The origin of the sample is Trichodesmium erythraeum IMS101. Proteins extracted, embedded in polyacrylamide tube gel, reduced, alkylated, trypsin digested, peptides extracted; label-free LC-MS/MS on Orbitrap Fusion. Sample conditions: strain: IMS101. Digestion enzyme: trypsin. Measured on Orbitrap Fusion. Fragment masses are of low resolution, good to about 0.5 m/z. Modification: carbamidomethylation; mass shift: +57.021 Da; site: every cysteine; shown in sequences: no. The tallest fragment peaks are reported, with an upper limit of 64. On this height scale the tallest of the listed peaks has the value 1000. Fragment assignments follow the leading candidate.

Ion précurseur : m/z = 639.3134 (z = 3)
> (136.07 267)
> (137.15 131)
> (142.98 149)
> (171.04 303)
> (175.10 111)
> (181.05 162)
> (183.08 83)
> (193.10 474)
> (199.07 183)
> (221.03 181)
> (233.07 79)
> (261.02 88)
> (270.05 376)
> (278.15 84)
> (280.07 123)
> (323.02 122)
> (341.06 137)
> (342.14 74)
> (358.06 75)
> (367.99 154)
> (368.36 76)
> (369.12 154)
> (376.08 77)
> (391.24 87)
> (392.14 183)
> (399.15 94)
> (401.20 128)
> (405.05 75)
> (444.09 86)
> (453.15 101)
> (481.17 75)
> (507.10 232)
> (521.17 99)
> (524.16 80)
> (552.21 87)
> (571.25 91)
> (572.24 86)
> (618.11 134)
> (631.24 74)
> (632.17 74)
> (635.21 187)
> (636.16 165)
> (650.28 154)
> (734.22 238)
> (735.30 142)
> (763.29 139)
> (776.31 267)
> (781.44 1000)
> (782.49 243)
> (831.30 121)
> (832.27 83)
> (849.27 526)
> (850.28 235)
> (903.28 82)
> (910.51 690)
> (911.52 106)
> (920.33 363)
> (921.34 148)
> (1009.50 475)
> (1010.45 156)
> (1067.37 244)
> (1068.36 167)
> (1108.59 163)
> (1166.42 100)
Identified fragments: 136.07 Y immonium, 193.10 a2, 221.03 b2, 261.02 y2-NH3, 278.15 y2, 367.99 b3, 392.14 y3, 453.15 a4, 481.17 b4, 507.10 y4, 524.16 a5, 552.21 b5, 618.11 y5-NH3, 631.24 b6-H2O, 635.21 y5, 734.22 y6, 735.30 y6 iso1, 763.29 b14^2, 831.30 y7-H2O or b8-H2O, 849.27 y7, 850.28 y7 iso1, 903.28 y8-NH3, 920.33 y8, 921.34 y8 iso1, 1067.37 y9 or b10, 1166.42 y10
Peptide candidates: {"GYFIAPTVFADVQDNMK": 0.99}
Mods: none | Bonds covered: 12 of 16 | Source protein: Aldehyde dehydrogenase (Acceptor) (Tery_2599, Q111M9) | Species: Trichodesmium erythraeum | Order not fixed by the main ion series: G1-Y2, P6-T7, V8-F9, M16-K17